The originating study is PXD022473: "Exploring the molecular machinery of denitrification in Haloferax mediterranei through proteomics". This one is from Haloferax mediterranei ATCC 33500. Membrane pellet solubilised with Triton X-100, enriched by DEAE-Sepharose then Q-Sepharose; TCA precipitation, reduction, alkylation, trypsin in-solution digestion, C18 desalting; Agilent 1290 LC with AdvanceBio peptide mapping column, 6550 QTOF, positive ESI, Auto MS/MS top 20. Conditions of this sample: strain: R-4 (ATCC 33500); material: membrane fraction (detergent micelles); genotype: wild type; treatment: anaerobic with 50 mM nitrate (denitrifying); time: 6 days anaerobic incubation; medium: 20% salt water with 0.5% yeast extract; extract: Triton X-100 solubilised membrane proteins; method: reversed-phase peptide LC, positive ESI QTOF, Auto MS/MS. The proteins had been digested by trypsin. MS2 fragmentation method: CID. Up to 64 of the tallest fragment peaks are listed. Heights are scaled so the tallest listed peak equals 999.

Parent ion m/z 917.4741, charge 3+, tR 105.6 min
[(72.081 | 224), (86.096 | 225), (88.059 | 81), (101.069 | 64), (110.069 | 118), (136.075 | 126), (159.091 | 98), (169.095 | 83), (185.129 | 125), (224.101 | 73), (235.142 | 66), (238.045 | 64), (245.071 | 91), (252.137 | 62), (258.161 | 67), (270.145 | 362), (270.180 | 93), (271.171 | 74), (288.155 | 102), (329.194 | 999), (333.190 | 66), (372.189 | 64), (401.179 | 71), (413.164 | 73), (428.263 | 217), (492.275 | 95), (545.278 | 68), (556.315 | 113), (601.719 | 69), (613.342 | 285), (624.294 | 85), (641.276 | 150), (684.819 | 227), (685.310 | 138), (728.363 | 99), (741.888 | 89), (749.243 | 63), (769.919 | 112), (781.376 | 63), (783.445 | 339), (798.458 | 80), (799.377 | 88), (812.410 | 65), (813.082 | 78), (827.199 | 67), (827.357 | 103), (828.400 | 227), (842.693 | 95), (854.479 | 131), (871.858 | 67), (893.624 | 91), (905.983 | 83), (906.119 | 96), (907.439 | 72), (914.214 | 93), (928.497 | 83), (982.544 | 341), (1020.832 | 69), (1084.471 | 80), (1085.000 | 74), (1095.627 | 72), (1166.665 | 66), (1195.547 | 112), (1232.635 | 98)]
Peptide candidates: {"TSVPADEVEWVSLGNAIQAGIGQVPGR": 0.90}
Modified residues: none
Molecular formula: C120H192N34O40
Error: -1.1 ppm
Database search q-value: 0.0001
Protein: Acetyl-CoA acetyltransferase (yqeF, I3RAB8)
Species: Haloferax mediterranei
Peak identities: y3 329.194 | y4 428.263 | y5 556.315 | y6 613.342 | y8 783.445 | y9 854.479 | y10 982.544 | y11 1095.627 | y12 1166.665 | b3 288.155 | b8 799.377 | b3-H2O 270.145 | b8-H2O 781.376 | int(AI) 185.129 | int(SLGN) 372.189 | int(PADE) 413.164 | int(PADEVE) 641.276 | imm. V 72.081 | imm. L/I 86.096 | imm. W 159.091